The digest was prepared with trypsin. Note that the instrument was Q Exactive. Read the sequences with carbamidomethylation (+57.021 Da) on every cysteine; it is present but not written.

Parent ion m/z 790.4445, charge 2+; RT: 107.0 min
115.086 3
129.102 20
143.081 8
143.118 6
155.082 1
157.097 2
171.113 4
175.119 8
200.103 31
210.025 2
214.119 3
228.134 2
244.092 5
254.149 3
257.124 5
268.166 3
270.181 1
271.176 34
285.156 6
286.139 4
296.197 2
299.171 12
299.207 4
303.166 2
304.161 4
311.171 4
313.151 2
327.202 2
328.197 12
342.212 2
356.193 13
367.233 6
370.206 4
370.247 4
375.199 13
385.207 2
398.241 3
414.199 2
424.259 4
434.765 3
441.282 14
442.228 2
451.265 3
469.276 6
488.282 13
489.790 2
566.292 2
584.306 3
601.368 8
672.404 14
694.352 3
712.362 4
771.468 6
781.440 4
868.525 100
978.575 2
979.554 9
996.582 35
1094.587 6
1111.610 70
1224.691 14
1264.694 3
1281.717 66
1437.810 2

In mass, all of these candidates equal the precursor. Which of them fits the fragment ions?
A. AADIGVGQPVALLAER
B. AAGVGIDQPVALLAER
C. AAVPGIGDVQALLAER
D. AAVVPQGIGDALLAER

B fits best. Count the b and y ions that match: 14 for A, 21 for B, 8 for C and 8 for D.

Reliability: 0.99
Fragment matches:
868.525 → y8
1111.610 → y10
1281.717 → y12
996.582 → y9
271.176 → a4
200.103 → b3
129.102 → internal-GV-CO
441.282 → a6
1224.691 → y11
672.404 → y6
356.193 → b5
488.282 → y4
375.199 → y3
299.171 → b4
328.197 → a5
979.554 → y9-NH3
143.081 → b2
601.368 → y5
175.119 → y1
469.276 → b6
143.118 → internal-GI-CO
1094.587 → y10-NH3
285.156 → internal-AGVG
771.468 → y7
244.092 → internal-DQ
286.139 → internal-GID
171.113 → internal-GI
712.362 → b8
781.440 → p-H2O 2+
304.161 → y2
268.166 → internal-PVA
214.119 → internal-GVG
451.265 → b6-H2O
115.086 → a2
584.306 → b7
434.765 → y8 2+
1264.694 → y12-NH3
694.352 → b8-H2O
566.292 → b7-H2O
385.207 → internal-VGID
489.790 → y9-H2O 2+
327.202 → internal-GVGI
157.097 → internal-GV
414.199 → internal-GIDQ
228.134 → internal-AGV
1437.810 → y14
978.575 → y9-H2O
270.181 → internal-VGI